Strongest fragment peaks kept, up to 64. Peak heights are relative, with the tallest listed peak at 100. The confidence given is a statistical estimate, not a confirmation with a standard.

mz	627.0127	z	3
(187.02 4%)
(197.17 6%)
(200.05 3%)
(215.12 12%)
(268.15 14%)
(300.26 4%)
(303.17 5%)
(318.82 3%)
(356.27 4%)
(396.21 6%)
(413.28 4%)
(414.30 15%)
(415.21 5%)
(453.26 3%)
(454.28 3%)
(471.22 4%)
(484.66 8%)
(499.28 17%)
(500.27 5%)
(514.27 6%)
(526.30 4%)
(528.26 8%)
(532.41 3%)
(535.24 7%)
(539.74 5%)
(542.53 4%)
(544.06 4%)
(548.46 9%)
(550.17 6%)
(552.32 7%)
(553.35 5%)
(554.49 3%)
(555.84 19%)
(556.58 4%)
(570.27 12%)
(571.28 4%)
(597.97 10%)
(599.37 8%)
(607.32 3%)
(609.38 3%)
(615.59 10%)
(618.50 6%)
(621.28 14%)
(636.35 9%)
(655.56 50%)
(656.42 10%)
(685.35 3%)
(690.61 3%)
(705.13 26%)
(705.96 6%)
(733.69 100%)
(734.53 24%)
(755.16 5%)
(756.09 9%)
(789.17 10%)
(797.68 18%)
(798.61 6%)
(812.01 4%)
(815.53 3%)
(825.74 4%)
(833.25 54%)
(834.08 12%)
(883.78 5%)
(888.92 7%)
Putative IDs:
* LTAQGVDVQFAIHPVAGR - secure, 99%
Theoretical neutral mass: 1878.0112 Da
Intensity explained: 66%
Species: Cutibacterium granulosum
Observed mass: 1878.016 Da
Order taken from the database: L1-T2, Q9-I12, P14-V15, A16-R18
Fragment matches:
303.17  y3 +AGR
499.28  y5 +PV
636.35  y6 +H
548.46  y10^2
597.97  y11^2 +V
655.56  y12^2 +D
705.13  y13^2 +V
733.69  y14^2 +G
797.68  y15^2 +Q
833.25  y16^2 +A
555.84  y16^3
215.12  b2 +LT
414.30  b4 +AQ
471.22  b5 +G
570.27  b6 +V
685.35  b7 +D
789.17  b15^2
268.15  b3-H2O
396.21  b4-H2O
453.26  b5-H2O
552.32  b6-H2O
621.28  parent-H2O^3
415.21  b4 M+1
500.27  y5 M+1
571.28  b6 M+1

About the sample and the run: Derived from Cutibacterium granulosum DSM 20700. The peptides come from proteins digested with trypsin. Instrument: Orbitrap Fusion Lumos, CID. The fragment scans are low resolution (about ±0.5 m/z).